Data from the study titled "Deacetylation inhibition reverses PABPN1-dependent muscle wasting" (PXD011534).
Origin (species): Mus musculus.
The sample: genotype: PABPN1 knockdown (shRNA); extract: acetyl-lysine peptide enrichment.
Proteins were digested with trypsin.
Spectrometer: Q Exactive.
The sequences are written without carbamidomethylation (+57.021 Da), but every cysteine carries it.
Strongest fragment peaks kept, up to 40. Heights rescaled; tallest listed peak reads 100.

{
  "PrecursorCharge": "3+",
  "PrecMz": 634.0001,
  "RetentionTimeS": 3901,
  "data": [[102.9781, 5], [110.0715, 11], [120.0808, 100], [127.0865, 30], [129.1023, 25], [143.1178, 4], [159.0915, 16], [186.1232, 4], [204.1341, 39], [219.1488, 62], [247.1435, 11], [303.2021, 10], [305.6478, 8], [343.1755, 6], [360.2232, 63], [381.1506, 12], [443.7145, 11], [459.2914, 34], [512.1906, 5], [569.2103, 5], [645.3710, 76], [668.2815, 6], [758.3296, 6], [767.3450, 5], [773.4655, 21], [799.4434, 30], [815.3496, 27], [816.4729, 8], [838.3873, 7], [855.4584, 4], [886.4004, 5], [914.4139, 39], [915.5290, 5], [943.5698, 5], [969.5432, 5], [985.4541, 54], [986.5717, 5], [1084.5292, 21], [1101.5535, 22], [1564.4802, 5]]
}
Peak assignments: 110.0715 (imm(H)) | 120.0808 (imm(F)) | 129.1023 (y1-H2O) | 159.0915 (imm(W)) | 186.1232 (y2-H2O) | 204.1341 (y2) | 219.1488 (a2) | 247.1435 (b2) | 303.2021 (y3) | 343.1755 (int WVG) | 360.2232 (y4) | 381.1506 (int ENH) | 459.2914 (y5) | 512.1906 (int ENHM) | 645.3710 (y6) | 758.3296 (b6) | 799.4434 (y7-NH3) | 815.3496 (b7) | 816.4729 (y7) | 914.4139 (b8) | 969.5432 (y9-NH3) | 985.4541 (b9) | 986.5717 (y9) | 1084.5292 (b10)
Peptide call: FVENHMGVAVK[Carbamyl]WVGVGK
Estimated confidence: high
Monoisotopic mass: 1898.9825 Da
Matched intensity: 82%
Bond coverage: 11 of 16
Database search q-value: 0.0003
Source protein: Adenylosuccinate synthetase isozyme 1 (Adss1, P28650)
Position in protein: 432-448